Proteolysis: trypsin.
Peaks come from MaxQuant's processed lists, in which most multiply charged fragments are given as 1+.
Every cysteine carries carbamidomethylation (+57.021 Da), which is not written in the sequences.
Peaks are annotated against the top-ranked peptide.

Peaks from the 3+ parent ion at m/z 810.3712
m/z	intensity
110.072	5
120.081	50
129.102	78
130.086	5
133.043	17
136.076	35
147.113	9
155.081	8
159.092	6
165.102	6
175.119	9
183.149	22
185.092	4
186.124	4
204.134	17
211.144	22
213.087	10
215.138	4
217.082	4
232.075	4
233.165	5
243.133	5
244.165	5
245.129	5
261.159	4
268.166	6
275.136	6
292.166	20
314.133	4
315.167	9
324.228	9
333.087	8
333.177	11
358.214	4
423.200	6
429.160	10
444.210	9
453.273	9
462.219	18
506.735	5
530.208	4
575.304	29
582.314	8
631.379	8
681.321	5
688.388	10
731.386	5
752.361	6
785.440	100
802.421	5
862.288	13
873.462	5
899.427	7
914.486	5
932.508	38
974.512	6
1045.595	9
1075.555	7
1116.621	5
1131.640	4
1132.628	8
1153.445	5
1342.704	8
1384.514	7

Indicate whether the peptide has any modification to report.
Modifications to report: none.

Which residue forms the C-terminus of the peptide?
Lysine, K.

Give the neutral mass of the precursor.
The neutral mass is 2428.092 Da, from (m/z − 1.00728) × 3.

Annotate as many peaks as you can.
147.113 -> y1 | 204.134 -> y2 | 333.177 -> y3 | 462.219 -> y4 | 575.304 -> y5 | 688.388 -> y6 | 785.440 -> y7 | 932.508 -> y8 | 1045.595 -> y9 | 1116.621 -> y10 | 292.166 -> b2 | 1153.445 -> b10 | 1384.514 -> b12 | 129.102 -> y1-H2O | 130.086 -> y1-NH3 | 186.124 -> y2-H2O | 315.167 -> y3-H2O | 444.210 -> y4-H2O | 275.136 -> b2-NH3 | 183.149 -> int(PI-CO) | 185.092 -> int(PD-CO) | 211.144 -> int(PI) | 213.087 -> int(PD) | 215.138 -> int(IE-CO) | 217.082 -> int(DT) | 232.075 -> int(CA) | 233.165 -> int(LF-CO) | 243.133 -> int(IE) | 245.129 -> int(FP) | 261.159 -> int(LF) | 314.133 -> int(PDT) | 324.228 -> int(PII) | 333.087 -> int(CGD) | 358.214 -> int(LFP) | 429.160 -> int(PDTD) | 453.273 -> int(PIIE) | 530.208 -> int(PDTDT) | 582.314 -> int(PIIEE) | 120.081 -> imm(F) | 133.043 -> imm(C(cam)) | 136.076 -> imm(Y)

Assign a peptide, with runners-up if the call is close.
YKPDTDTCGDCALFPIIEEGK (0.99)

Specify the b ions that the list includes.
b2, b10 and b12.

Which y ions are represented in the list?
y1, y2, y3, y4, y5, y6, y7, y8, y9 and y10.